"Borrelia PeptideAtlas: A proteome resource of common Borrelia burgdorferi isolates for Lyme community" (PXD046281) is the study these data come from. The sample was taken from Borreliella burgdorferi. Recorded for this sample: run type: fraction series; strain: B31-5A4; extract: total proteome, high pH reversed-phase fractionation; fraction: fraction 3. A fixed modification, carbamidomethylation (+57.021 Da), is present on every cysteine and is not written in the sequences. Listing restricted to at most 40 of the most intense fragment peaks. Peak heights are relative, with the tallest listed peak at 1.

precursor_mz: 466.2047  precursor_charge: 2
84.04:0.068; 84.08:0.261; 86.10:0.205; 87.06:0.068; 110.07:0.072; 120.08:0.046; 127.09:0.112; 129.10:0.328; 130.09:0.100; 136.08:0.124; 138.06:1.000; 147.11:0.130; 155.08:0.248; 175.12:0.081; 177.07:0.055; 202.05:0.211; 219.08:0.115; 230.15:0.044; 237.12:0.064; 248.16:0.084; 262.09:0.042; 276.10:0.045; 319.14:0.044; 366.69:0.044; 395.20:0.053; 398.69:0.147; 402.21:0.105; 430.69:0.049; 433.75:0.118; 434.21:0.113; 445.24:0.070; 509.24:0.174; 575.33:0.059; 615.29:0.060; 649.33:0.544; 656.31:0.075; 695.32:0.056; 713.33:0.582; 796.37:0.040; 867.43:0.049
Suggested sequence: AM[Oxidation]GFNM[Oxidation]TK
Match confidence: 0.99
Modified residues: oxidation on M2 and oxidation on M6
Formula: C38H62N10O13S2
Matched intensity: 58%
Bonds covered: 7 of 7
Order not fixed by the main ion series: none
Peak annotations: 147.11 (y1) | 248.16 (y2) | 395.20 (y3) | 509.24 (y4) | 656.31 (y5) | 713.33 (y6) | 430.69 (y7^2+) | 219.08 (b2) | 276.10 (b3) | 129.10 (y1-H2O) | 130.09 (y1-NH3) | 230.15 (y2-H2O) | 445.24 (y4-CH4SO) | 649.33 (y6-CH4SO) | 695.32 (y6-H2O) | 796.37 (y7-CH4SO) | 398.69 (y7-CH4SO^2+) | 155.08 (b2-CH4SO) | 434.21 (parent-CH4SO^2+) | 319.14 (int GFN) | 84.08 (imm K-NH3) | 87.06 (imm N) | 120.08 (imm F)